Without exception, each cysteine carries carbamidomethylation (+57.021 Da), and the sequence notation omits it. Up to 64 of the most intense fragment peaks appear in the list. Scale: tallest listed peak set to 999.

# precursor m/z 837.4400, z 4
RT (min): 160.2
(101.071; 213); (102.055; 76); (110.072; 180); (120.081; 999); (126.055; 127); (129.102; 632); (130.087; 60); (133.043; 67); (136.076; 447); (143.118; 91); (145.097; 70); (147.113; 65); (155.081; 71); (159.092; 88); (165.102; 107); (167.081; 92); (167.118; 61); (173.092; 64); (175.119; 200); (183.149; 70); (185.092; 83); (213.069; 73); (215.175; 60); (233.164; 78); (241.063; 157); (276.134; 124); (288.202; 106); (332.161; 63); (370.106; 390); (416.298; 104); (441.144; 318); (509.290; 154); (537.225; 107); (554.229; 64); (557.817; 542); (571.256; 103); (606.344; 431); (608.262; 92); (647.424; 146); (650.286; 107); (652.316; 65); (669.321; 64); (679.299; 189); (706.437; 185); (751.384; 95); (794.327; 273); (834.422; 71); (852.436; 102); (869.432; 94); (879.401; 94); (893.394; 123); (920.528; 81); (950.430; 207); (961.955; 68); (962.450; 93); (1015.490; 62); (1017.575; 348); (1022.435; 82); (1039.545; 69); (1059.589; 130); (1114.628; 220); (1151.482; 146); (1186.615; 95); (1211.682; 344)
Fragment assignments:
m/z 175.12: y1 +R
m/z 288.20: y2 +L
m/z 647.42: y5 +LVF
m/z 920.53: y8 +GTD
m/z 1017.58: y9 +P
m/z 509.29: y9²⁺
m/z 1114.63: y10 +P
m/z 557.82: y10²⁺
m/z 1211.68: y11 +P
m/z 606.34: y11²⁺
m/z 173.09: b2 +TA
m/z 650.29: b6
m/z 879.40: b8 +TQ
m/z 950.43: b9 +A
m/z 961.96: b19²⁺
m/z 155.08: b2-H2O
m/z 145.10: a2
m/z 101.07: imm. Q
m/z 102.06: imm. E
m/z 110.07: imm. H
m/z 120.08: imm. F
m/z 962.45: b19²⁺ isotope
Best candidate: TAQPDHTQAPTKQEAGGGFVLPPPGTDLVFLR with an M+1 precursor
Reliability: 0.90
Mods: none; Formula: C150H233N41O46; Matched intensity: 46%; From protein: Methyl-CpG-binding domain protein 1 (MBD1, Q9UIS9); Location: 429-460; Species: Homo sapiens; Neutral mass: 3345.731 Da (M+1 peak)

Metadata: The sample was obtained from Homo sapiens. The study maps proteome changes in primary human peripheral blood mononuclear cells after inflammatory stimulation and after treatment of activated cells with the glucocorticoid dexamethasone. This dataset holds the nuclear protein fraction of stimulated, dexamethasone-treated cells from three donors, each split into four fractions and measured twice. Sample conditions: material: peripheral blood mononuclear cells; treatment: inflammatory stimulation plus dexamethasone; extract: nuclear proteins; method: Q Exactive LC-MS/MS. Protein digestion was performed with trypsin. Frag. method: HCD.